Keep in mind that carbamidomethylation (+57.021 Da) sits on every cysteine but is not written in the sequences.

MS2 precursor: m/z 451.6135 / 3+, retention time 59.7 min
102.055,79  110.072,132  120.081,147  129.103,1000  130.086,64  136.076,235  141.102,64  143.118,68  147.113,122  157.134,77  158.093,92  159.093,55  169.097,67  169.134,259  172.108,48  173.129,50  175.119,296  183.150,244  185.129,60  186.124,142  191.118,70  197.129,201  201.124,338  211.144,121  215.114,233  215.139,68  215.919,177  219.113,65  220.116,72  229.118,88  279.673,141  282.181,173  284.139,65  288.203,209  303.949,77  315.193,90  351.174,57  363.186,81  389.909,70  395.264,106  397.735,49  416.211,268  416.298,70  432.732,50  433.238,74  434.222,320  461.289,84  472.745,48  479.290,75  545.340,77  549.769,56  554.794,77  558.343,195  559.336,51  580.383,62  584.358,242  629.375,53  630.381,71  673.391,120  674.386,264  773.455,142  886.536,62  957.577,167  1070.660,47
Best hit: GKPLALVEEIRK (0.99)
Modifications: none | Theoretical neutral mass: 1351.8187 Da | Bond coverage: 9 of 11 | Source protein: Cancer-related nucleoside-triphosphatase homolog (Ntpcr, Q9CQA9) | Residues: 149-160 | Taxon: Mus musculus | Measured neutral mass: 1351.819 Da
Explained peaks: y(1) at 147.113, y(3) at 416.298, y(4) at 545.340, y(5) at 674.386, y(6) at 773.455, y(7) at 886.536, y(8) at 957.577, y(8)²⁺ at 479.290, y(9) at 1070.660, y(10)²⁺ at 584.358, y(10)³⁺ at 389.909, b(2) at 186.124, b(6) at 580.383, y(1)-H2O at 129.103, y(1)-NH3 at 130.086, b(2)-NH3 at 169.097, b(6)-NH3²⁺ at 282.181, PLAL internal at 395.264, imm E at 102.055

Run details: Source organism: Mus musculus. The sample: genotype: wild type; health: healthy. The peptides result from digestion with trypsin. MS/MS on Q Exactive HF-X, fragmentation by HCD.